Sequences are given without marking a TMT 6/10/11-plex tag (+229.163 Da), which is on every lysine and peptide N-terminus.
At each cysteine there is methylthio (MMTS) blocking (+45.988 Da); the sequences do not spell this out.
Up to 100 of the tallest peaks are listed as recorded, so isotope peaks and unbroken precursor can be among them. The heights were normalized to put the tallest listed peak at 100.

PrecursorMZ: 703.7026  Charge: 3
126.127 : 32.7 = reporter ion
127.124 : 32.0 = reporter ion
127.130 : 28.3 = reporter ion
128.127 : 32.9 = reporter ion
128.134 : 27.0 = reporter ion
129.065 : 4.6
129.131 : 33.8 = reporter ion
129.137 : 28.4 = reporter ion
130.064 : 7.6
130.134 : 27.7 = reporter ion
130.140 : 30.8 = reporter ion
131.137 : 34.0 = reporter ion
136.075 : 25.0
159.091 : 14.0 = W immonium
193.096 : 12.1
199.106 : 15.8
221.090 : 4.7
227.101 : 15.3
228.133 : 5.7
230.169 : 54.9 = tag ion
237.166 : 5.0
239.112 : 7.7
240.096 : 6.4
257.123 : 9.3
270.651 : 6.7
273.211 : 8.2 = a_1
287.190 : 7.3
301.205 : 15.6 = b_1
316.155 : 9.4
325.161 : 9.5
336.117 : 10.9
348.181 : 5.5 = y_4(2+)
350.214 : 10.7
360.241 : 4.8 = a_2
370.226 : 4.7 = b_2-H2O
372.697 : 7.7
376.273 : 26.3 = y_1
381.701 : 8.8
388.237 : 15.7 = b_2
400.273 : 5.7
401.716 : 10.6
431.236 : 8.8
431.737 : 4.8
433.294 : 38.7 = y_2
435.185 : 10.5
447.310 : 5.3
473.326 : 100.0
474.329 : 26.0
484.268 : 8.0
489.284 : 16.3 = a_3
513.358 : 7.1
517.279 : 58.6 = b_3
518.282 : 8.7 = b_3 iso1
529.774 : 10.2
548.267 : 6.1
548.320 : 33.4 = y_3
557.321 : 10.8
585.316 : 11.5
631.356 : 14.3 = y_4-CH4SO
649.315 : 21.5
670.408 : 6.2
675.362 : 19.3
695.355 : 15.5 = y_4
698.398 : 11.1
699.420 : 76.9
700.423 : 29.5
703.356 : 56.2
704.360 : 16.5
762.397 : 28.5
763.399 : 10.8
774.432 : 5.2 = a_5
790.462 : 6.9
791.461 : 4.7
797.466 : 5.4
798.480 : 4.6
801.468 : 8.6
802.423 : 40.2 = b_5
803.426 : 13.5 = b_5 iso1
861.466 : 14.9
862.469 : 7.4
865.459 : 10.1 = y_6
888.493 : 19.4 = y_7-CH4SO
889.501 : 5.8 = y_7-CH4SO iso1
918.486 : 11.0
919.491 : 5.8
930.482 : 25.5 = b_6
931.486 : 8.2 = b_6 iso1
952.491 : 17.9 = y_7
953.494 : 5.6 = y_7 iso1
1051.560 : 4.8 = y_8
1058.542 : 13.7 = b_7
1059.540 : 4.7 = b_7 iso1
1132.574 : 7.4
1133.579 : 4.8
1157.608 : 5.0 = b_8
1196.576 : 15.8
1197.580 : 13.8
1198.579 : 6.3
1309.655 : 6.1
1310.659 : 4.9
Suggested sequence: ASEWVQQVSGLM[Oxidation]DGK
Confidence in the match: very strong, 99%
Could also be: n/a
Modifications: oxidation on M12; Calculated mass: 2108.0978 Da; Precursor error: -5.6 ppm; Intensity explained: 50%
Looks chimeric with: GM[Oxidation]NTLVGYDLVPEPK, charge 3, m/z 703.05; its peaks: 473.326 (y_2), 548.267 (b_3), 649.315 (b_4), 699.420 (y_4), 762.397 (b_5), 861.466 (b_6), 918.486 (b_7), 1196.576 (b_9), 1309.655 (b_10)

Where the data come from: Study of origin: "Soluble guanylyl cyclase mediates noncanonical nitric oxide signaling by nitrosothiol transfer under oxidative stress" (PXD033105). Species in the dataset: Mus musculus and Rattus norvegicus. The digesting enzyme was trypsin. Mass spectrometer: Q Exactive HF.